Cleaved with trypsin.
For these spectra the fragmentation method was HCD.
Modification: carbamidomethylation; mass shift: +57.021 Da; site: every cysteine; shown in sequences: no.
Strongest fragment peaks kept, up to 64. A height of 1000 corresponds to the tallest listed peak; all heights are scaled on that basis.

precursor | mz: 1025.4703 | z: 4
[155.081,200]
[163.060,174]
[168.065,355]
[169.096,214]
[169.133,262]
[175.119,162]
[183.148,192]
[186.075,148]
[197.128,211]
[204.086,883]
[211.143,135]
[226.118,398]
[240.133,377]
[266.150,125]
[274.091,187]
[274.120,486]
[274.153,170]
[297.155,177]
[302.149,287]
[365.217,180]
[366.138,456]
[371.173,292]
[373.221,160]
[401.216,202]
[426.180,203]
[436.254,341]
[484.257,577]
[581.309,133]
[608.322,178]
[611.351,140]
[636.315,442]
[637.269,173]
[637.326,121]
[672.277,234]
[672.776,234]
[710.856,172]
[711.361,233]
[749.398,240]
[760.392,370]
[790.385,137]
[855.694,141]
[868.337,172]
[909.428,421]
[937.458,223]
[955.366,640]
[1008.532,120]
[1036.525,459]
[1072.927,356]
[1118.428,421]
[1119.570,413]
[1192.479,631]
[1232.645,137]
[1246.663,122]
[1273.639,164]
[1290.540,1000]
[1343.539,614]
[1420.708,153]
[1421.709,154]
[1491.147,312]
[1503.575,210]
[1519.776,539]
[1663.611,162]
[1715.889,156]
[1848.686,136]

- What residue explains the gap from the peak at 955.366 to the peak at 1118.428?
  The spacing of 163.062 matches tyrosine (Y), whose residue mass is 163.063.

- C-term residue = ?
  R, arginine.

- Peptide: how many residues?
  The peptide has 37 residues.

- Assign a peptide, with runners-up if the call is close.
  LCPLPPACPLPGFVPVPAAPQAGQCCPQYSCACNTSR, probability 99%

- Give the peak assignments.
  y23^2+ 1290.54 | y8 955.37 | y21^2+ 1192.48 | y11 1343.54 | b4 484.26 | b14 1519.78 | b2 274.12 | int PLPPAC 636.32 | b8 909.43 | y9 1118.43 | b10 1119.57 | int PQ 226.12 | int PAA 240.13 | y18^2+ 1072.93 | int PVPAA 436.25 | b3 371.17 | int PGF 302.15 | int VP-CO 169.13 | b7 749.40 | y11^2+ 13C 672.78 | y11^2+ 672.28 | int PA 169.10 | int VP 197.13 | y12 1503.58 | int PPAC 426.18 | int PGFV 401.22 | int PG 155.08 | int PL-CO 183.15 | int PLPG 365.22 | int APQ 297.16 | y5 637.27 | y7 868.34 | b12 1273.64 | y1 175.12 | y13 1663.61 | b16 1715.89 | b13 13C 1421.71 | b13 1420.71 | int PLPGFV 611.35 | y15 1848.69 | int PL 211.14 | b5 581.31 | int PPA 266.15

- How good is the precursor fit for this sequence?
  +0.5 ppm, based on a calculated m/z of 1025.4698.

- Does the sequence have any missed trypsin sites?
  No, none.

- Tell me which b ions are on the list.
  b2, b3, b4, b5, b7, b8, b10, b12, b13, b14 and b16.

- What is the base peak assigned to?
  The peak at m/z 1290.540 is y23^2+: the last 23 residues (PVPAAPQAGQCCPQYSCACNTSR), charge 2+.